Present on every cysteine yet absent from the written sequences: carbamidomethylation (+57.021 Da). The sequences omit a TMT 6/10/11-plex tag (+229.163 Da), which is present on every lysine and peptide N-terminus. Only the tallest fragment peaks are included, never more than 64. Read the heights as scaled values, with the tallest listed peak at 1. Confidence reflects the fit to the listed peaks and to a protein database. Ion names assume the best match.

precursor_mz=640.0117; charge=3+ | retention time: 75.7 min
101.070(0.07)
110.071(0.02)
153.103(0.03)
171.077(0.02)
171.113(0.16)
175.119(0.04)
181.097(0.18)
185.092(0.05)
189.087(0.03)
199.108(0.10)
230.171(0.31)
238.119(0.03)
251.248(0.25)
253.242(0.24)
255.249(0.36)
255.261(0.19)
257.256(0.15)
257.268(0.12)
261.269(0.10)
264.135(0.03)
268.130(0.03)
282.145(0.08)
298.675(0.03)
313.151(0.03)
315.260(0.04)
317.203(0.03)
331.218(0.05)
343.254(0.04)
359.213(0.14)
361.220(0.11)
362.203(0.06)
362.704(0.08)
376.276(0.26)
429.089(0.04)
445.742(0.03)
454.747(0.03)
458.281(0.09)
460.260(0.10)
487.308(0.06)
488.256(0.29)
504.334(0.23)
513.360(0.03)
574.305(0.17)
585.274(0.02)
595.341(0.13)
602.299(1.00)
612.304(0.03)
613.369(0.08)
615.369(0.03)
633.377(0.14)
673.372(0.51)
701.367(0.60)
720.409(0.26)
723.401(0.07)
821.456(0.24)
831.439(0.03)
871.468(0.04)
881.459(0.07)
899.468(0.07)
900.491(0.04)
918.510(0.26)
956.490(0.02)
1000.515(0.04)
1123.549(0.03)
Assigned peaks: y1 +K (376.276); y2 +Q (504.334); y3 +E (633.377); y4 +S (720.409); y5 +T (821.456); y6 +P (918.510); b1 +E (359.213); b2 +E (488.256); b3 +N (602.299); b4 +V (701.367); b6 +PT (899.468); b7 +T (1000.515); y2-NH3 (487.308); y3-H2O (615.369); y6-H2O (900.491); b3-NH3 (585.274); b6-H2O (881.459); a1 (331.218); a2 (460.260); a3 (574.305); a4 (673.372); a6 (871.468); internal-TS-H2O (171.077); internal-PT-CO (171.113); internal-PT-H2O (181.097); internal-TS (189.087); internal-PT (199.108); Imm-Q (101.070); cleaved tag (230.171)
First choice: EENVPTTPTSEQK (0.99)
Mods: only the fixed ones; Formula: C76[13C]8H138N18[15N]2O30; Mass error: +1.9 ppm; Share of listed intensity explained: 67%; Bond coverage: 11 of 12; Source protein: DNA-(apurinic or apyrimidinic site) lyase (A0A3Q2DY75); Measured neutral mass: 1917.013 Da; Order not shown by the fragments: P5-T6

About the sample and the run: Biological source: Cyprinodon variegatus. Recorded for this sample: run type: fraction series; material: liver; sex: male; TMT mix: 5 ethinyl estradiol 100 ng/L pools and 5 solvent control (DMSO) pools; time: 7 days exposure. Proteins were proteolysed with trypsin. MS used: LTQ Orbitrap Elite.